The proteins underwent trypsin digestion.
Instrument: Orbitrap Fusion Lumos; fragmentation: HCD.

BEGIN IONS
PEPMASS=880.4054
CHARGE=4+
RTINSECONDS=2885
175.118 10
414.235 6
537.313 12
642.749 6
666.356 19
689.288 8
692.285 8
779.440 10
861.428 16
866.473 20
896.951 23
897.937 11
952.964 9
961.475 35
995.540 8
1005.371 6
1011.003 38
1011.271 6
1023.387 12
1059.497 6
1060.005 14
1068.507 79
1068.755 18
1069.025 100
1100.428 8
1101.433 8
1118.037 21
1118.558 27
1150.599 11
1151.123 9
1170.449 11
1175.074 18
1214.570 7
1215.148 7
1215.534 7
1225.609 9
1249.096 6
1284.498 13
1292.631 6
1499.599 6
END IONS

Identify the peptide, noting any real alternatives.
AKDVC(cam)DSC(cam)SFNVDVEAPRQDSSGQSLESFKR, almost certain, 99%

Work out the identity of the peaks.
175.118 [y1 +R], 537.313 [y4 +SFK], 666.356 [y5 +E], 779.440 [y6 +L], 866.473 [y7 +S], 1225.609 [y11], 861.428 [y15^2+], 896.951 [y16^2+ +A], 961.475 [y17^2+ +E], 1011.003 [y18^2+ +V], 1068.507 [y19^2+ +D], 1118.037 [y20^2+ +V], 1175.074 [y21^2+ +N], 414.235 [b4], 689.288 [b6 +C(cam)D], 1023.387 [b9 +SC(cam)S], 1170.449 [b10 +F], 1284.498 [b11 +N], 642.749 [b11^2+], 692.285 [b12^2+ +V], 952.964 [y17-NH3^2+], 1059.497 [y19-H2O^2+], 1060.005 [y19-NH3^2+], 1005.371 [b9-H2O]